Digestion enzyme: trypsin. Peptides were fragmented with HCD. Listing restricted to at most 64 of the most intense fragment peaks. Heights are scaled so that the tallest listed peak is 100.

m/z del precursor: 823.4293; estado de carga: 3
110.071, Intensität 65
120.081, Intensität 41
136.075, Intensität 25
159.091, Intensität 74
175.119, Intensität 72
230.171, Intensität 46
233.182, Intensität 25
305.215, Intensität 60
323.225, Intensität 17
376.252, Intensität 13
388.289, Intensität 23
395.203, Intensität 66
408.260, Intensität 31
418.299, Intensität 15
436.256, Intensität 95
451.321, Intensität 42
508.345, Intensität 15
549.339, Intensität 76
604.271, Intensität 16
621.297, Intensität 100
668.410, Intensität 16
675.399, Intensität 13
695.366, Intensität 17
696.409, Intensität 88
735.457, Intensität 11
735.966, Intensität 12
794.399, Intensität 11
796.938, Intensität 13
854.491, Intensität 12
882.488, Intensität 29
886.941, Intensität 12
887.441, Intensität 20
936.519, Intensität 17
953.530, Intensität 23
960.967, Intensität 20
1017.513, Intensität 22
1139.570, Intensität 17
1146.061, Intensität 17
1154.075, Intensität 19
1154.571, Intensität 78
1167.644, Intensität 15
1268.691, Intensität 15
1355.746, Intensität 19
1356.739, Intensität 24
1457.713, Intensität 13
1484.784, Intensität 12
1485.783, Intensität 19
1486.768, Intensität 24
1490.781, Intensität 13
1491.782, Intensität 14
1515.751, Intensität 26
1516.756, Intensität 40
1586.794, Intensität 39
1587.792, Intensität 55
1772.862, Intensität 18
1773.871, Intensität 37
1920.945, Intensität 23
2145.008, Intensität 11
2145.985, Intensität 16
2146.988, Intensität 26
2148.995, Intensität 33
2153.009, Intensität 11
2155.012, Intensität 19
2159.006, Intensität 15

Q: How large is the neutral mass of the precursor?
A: Computed: 2467.266 Da. Method: (m/z − 1.00728) × 3.

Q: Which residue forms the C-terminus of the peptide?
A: Arginine (R).

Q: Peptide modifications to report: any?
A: Yes. Present: a TMTpro tag on the N-terminus, carbamidomethylation on C6 and a TMTpro tag on K10.

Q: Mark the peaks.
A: immonium F at 120.081, immonium Y at 136.075, immonium W at 159.091, y1 at 175.119, whole tag at 305.215, y3 at 395.203, a1 at 408.260, b1 at 436.256, b2 at 549.339, y5-NH3 at 604.271, y5 at 621.297, a3 at 668.410, b3 at 696.409, a4 at 854.491, b4 at 882.488, y12^2+ at 886.941, y12^2+ M+1 at 887.441, b5 at 953.530, y7 at 1167.644, y8 at 1268.691, y10 at 1515.751, y10 M+1 at 1516.756, y11 at 1586.794, y11 M+1 at 1587.792, y12 at 1772.862, y12 M+1 at 1773.871

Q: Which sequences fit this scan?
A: (+304.21)-MLFWAC(+57.02)STNK(+304.21)PEGYR
Assignment confidence: almost certain, 99%

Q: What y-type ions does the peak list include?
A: y1, y3, y5, y7, y8, y10, y11 and y12.

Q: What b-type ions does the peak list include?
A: b1, b2, b3, b4 and b5.

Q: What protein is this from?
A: FAS-associated factor 2 (FAF2, Q96CS3), residues 206 to 220.

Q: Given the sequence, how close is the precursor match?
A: The calculated m/z comes out at 823.4285, for an error of +0.9 ppm.